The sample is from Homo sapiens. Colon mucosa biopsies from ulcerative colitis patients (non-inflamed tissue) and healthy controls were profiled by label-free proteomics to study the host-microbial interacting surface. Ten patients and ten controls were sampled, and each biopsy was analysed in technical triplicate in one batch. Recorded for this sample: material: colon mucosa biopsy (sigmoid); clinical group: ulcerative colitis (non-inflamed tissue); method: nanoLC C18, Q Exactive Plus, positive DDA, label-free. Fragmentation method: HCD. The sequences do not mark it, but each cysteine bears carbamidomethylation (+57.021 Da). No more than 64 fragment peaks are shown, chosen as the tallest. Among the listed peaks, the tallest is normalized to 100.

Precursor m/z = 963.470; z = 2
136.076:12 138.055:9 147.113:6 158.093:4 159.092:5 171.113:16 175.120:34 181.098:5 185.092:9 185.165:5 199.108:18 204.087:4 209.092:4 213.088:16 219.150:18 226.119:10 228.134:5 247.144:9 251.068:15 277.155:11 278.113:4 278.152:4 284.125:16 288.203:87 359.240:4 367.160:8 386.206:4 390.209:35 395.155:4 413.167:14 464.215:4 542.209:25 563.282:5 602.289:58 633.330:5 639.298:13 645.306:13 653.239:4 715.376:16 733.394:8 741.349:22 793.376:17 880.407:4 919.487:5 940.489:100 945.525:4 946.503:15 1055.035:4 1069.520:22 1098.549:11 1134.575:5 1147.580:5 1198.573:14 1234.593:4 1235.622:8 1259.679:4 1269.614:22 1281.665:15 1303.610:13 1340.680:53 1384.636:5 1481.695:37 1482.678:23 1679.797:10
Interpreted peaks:
y9: 940.489
y6: 602.289
y14: 1481.695
y4: 390.209
y1: 175.120
internal-PDAEE: 542.209
y12: 1269.614
y14²⁺: 741.349
y10: 1069.520
internal-PT: 199.108
a2: 219.150
y7: 715.376
internal-PT-CO: 171.113
internal-PDA: 284.125
internal-PD: 213.088
y11: 1198.573
internal-PDAE: 413.167
internal-PQ: 226.119
y16: 1679.797
b2: 247.144
internal-PD-CO: 185.092
y13: 1384.636
internal-PT-H2O: 181.098
y1-NH3: 158.093
Match: FVPTPDAEEPQLPDGTGR
Confidence: secure
PTMs: none; Chemical formula: C84H128N22O30; Calculated monoisotopic mass: 1924.9167 Da; Share of listed intensity explained: 55%; Observed mass: 1924.925 Da; Residues the ladder does not order: F1-V2, P3-T4, P10-Q11, P13-D14, G15-G17